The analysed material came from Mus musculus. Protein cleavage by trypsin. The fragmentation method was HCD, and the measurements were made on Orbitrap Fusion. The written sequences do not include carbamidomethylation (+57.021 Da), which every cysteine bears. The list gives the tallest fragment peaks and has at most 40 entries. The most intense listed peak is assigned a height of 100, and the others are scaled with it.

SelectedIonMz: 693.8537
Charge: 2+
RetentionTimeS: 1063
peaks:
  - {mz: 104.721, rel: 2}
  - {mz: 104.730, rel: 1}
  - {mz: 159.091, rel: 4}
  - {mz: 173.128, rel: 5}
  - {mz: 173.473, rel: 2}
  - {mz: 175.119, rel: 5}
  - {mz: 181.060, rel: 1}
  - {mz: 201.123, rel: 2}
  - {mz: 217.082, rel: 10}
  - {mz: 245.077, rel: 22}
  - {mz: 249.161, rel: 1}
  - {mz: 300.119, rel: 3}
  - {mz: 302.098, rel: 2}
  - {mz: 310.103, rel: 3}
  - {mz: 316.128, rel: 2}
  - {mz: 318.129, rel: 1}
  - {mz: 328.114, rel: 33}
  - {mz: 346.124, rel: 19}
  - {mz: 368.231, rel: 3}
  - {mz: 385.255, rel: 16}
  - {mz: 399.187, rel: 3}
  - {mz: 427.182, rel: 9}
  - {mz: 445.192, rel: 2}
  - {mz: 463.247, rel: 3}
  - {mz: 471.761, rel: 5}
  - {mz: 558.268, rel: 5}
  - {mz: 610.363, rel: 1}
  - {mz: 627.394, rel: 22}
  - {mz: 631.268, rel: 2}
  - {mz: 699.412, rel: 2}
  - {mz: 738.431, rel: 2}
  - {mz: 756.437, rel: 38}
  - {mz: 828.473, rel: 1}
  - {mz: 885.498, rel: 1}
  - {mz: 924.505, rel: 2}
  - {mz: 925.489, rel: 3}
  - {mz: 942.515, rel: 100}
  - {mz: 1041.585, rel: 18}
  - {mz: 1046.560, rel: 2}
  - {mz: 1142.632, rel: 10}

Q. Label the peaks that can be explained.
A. y6 at 942.52 | y5 at 756.44 | b3-H2O at 328.11 | y4 at 627.39 | b2 at 245.08 | b3 at 346.12 | y7 at 1041.59 | y3 at 385.26 | a2 at 217.08 | y8 at 1142.63 | b4-H2O at 427.18 | int(TV-CO) at 173.13 | int(WEK(gg)) at 558.27 | y6^2+ at 471.76 | y1 at 175.12 | Imm-W at 159.09 | y3-NH3 at 368.23 | y6-NH3 at 925.49 | y6-NH3^2+ at 463.25 | y5-H2O at 738.43 | y6-H2O at 924.51 | b5 at 631.27 | int(WE) at 316.13 | b4 at 445.19 | int(TV) at 201.12 | a3 at 318.13 | y4-NH3 at 610.36

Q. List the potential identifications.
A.
1. DETVWEK(gg)PLR: almost certain, 99%